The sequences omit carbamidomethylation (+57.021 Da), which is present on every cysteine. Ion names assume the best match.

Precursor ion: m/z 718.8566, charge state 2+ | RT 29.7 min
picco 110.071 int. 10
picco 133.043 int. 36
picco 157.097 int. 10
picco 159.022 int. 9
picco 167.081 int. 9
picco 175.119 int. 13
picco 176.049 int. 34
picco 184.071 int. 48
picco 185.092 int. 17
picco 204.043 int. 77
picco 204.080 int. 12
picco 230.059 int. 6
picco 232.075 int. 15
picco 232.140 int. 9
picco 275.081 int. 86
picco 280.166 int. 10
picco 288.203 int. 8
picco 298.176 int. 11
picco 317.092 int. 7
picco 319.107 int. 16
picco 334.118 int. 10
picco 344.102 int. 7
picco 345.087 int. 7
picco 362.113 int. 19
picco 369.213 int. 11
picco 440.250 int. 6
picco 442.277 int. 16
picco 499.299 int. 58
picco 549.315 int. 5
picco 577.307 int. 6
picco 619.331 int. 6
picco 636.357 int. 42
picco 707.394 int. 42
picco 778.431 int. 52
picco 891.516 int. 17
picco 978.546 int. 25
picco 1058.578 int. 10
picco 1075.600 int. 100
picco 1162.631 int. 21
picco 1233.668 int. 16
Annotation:
mz,ion
110.07,immonium H
133.04,immonium C(cam)
157.10,int. SP-CO
167.08,int. SP-H2O
175.12,y1
176.05,a1
185.09,int. SP
204.04,b1
232.14,y2
275.08,b2
280.17,int. PSL-H2O
298.18,int. PSL
334.12,a3
344.10,b3-H2O
362.11,b3
369.21,int. PSLA
440.25,int. PSLAA
442.28,y4
499.30,y5
577.31,int. PSLAAH
619.33,y6-NH3
636.36,y6
707.39,y7
778.43,y8
891.52,y9
978.55,y10
1058.58,y11-NH3
1075.60,y11
1162.63,y12
1233.67,y13
Best candidate: [+43.0058]-CASPSLAAHGPLGR (99%)
PTMs: carbamylation on the N-terminus
Calculated monoisotopic mass: 1435.6990 Da
Error: -0.3 ppm
Intensity explained: 86%
Backbone bonds with an ion: 12 of 13
Protein match: Platelet glycoprotein IX (GP9, P14770)
Residues: 113-126
Species: Homo sapiens
Measured neutral mass: 1435.699 Da
Residues the ladder does not order: P11-L12

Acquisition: The origin of the sample is Homo sapiens. The sample: clinical group: histologically normal; time: adult; material: platelets; extract: basic reversed-phase peptide fractionation; method: basic reversed-phase fractionation, LTQ Orbitrap Velos; fraction: 06. The peptides result from digestion with trypsin. Precursor fragmentation: HCD.